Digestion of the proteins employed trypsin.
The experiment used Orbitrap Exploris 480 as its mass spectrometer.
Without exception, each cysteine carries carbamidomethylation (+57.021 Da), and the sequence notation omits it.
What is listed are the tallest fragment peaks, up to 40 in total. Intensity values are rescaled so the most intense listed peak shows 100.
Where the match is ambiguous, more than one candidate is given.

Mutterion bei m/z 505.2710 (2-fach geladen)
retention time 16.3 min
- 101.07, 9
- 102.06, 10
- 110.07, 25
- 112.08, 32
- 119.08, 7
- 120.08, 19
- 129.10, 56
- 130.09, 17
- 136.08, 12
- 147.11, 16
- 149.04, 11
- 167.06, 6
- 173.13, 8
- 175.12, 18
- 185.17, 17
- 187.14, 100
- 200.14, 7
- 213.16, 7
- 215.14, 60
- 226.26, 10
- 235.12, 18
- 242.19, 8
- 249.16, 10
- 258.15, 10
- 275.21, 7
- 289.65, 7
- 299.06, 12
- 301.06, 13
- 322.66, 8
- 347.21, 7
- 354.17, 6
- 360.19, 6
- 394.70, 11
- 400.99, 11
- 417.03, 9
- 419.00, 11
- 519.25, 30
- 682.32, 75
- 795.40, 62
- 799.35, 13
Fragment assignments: 175.12 -> y1+; 347.21 -> y3+; 519.25 -> y5+; 682.32 -> y6+; 795.40 -> y7+; 215.14 -> b2+; 187.14 -> a2+; 136.08 -> Y immonium
Match: TLIYGDATR (confidence 99%)
Chemical formula: C44H72N12O15; Monoisotopic mass: 1008.5240 Da; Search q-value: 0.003; Precursor neutral mass: 1008.527 Da